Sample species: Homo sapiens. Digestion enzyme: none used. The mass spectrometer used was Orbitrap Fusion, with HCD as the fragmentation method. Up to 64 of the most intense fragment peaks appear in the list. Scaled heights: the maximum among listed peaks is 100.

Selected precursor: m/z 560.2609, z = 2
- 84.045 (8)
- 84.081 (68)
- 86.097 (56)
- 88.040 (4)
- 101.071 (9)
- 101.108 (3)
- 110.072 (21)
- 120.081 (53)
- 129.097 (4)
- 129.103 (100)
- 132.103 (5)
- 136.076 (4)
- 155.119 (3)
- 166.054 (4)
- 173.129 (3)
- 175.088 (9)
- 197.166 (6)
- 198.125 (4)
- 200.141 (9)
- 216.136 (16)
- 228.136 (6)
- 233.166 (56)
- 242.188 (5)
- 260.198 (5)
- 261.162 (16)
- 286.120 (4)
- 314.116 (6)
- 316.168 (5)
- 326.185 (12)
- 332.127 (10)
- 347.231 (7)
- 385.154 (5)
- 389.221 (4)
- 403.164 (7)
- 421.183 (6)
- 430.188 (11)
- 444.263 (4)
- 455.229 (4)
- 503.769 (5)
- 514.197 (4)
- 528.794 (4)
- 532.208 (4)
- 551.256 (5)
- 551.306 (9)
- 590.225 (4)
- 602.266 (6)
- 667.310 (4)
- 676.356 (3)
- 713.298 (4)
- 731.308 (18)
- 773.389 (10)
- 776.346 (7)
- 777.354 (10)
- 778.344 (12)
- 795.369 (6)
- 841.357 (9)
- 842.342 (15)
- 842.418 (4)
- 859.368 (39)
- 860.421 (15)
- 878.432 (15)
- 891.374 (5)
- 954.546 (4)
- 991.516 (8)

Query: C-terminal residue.
L/I, that is, leucine or isoleucine.

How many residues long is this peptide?
The peptide is 9 residues long.

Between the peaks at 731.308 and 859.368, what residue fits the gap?
The observed gap, 128.060, agrees with the residue mass of glutamine (Q), 128.059.

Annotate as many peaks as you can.
132.103 is y1, 326.185 is y3, 455.229 is y4, 602.266 is y5, 731.308 is y6, 859.368 is y7, 430.188 is y7 2+, 261.162 is b2, 389.221 is b3, 667.310 is y6-CH4SO, 713.298 is y6-H2O, 795.369 is y7-CH4SO, 841.357 is y7-H2O, 842.342 is y7-NH3, 421.183 is y7-H2O 2+, 233.166 is a2, 551.256 is p-H2O 2+, 84.045 is Imm-E-H2O, 86.097 is Imm-L/I, 101.071 is Imm-Q, 110.072 is Imm-H, 120.081 is Imm-F

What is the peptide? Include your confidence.
FIQEM[Oxidation]EHGI [0.99]

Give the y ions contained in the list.
y1, y3, y4, y5, y6 and y7.

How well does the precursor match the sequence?
Theoretical m/z 560.2606; mass error +0.5 ppm.

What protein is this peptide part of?
Antigen peptide transporter 2 (TAP2, Q03519), residues 588 to 596.

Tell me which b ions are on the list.
b2 and b3.